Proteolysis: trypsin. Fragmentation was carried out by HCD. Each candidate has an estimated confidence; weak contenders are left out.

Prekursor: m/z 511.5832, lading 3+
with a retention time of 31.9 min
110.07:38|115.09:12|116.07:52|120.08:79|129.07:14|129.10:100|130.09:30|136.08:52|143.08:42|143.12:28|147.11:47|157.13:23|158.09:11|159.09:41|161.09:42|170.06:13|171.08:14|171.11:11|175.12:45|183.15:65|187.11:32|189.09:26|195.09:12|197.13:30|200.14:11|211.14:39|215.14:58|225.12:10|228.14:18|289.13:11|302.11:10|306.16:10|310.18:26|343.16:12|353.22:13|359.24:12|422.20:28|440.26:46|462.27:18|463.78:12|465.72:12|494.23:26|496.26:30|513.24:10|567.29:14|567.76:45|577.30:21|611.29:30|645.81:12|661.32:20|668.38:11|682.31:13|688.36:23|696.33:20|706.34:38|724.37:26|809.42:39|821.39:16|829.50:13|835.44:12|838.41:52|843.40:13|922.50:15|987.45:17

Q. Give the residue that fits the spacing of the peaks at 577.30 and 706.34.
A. For a gap of 129.04, the match is glutamate (E), with residue mass 129.04.

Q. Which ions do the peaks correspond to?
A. 110.07: imm H, 120.08: imm F, 158.09: y1-NH3, 175.12: y1, 215.14: a2, 225.12: b2-H2O, 422.20: y7²⁺, 462.27: y4, 465.72: y8²⁺, 494.23: y9²⁺, 567.76: y10²⁺, 577.30: y5, 645.81: y12²⁺, 706.34: y6, 843.40: y7, 987.45: y9

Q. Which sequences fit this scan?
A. EIGVFGSHEDISSR
Conf.: 99%